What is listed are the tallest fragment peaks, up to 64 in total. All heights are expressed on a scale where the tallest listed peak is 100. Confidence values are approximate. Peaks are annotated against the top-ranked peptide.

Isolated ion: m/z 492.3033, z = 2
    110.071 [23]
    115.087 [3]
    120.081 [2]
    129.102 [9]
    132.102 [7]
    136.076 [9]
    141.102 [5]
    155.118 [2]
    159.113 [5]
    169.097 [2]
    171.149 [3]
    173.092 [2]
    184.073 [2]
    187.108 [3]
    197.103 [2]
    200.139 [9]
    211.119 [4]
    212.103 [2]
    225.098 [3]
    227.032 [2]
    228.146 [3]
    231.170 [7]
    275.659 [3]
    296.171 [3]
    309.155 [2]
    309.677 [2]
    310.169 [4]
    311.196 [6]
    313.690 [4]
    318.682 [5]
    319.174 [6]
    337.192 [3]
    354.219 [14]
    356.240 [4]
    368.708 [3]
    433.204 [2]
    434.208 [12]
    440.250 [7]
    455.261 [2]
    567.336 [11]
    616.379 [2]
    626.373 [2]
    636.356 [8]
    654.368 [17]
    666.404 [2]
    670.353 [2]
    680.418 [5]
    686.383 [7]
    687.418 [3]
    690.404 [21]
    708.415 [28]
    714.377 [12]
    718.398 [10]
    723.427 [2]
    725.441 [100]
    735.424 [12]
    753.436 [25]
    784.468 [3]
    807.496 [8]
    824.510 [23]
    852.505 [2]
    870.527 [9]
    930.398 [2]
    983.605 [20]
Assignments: 132.102: y1, 211.119: b2-NH3, 228.146: b2, 231.170: y2, 275.659: b5-NH3++, 318.682: b6-H2O++, 319.174: b6-NH3++, 356.240: b3, 368.708: b7-NH3++, 567.336: b5, 626.373: a6, 636.356: b6-H2O, 654.368: b6, 725.441: a7, 735.424: b7-H2O, 753.436: b7, 824.510: a8, 852.505: b8, 983.605: prec
Leading candidate: ARKPNSVVI - 0.99
Formula: C43H78N14O12
Calculated monoisotopic mass: 982.5924 Da
Share of listed intensity explained: 50%
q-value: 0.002

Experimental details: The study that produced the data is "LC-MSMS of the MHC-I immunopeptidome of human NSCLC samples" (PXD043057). Sampled organism(s): Homo sapiens. Sample details: material: lung tumor tissue; clinical group: non-small cell lung carcinoma; extract: MHC class I immunoprecipitation (W6/32), eluted peptides. The experiment did not involve protease digestion of the sample. The mass spectrometer used for acquisition was orbitrap.